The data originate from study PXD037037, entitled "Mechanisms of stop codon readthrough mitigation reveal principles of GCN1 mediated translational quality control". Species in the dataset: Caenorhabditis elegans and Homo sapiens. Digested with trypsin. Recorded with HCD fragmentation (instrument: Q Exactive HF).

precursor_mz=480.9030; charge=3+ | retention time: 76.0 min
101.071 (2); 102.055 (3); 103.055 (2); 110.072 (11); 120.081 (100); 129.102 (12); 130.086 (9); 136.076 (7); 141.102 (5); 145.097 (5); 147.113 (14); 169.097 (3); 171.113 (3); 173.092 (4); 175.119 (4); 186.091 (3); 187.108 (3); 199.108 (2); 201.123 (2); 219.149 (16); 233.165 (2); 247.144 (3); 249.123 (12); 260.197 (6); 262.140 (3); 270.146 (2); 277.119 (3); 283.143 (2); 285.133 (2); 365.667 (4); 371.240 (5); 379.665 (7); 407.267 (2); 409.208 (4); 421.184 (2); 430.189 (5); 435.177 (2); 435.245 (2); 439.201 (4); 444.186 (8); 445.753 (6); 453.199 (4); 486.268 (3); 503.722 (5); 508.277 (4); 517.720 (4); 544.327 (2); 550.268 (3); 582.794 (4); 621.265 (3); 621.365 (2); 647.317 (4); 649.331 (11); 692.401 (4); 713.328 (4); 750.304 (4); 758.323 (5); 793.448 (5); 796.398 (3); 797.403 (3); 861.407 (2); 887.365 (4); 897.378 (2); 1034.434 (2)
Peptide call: FEADRYDHFLK (prob. 99%)
Chemical formula: C67H93N17O19; Monoisotopic mass: 1439.6834 Da; Error: +2.6 ppm; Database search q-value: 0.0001; Precursor neutral mass: 1439.687 Da; Residues the ladder does not order: A3-D7
Fragment assignments:
102.055: imm E
110.072: imm H
120.081: imm F
129.102: y1-H2O
130.086: y1-NH3
136.076: imm Y
147.113: y1
249.123: a2
260.197: y2
277.119: b2
285.133: internal HF
407.267: y3
517.720: b8++
544.327: y4
582.794: y9++
647.317: y10++
897.378: b7
1034.434: b8
Probable second peptide in the scan: APTAIVFDK [z=2] - b2 169.097, y2 262.140, b3 270.146, y3 409.208, y4 508.277, y5 621.365, y6 692.401, y7 793.448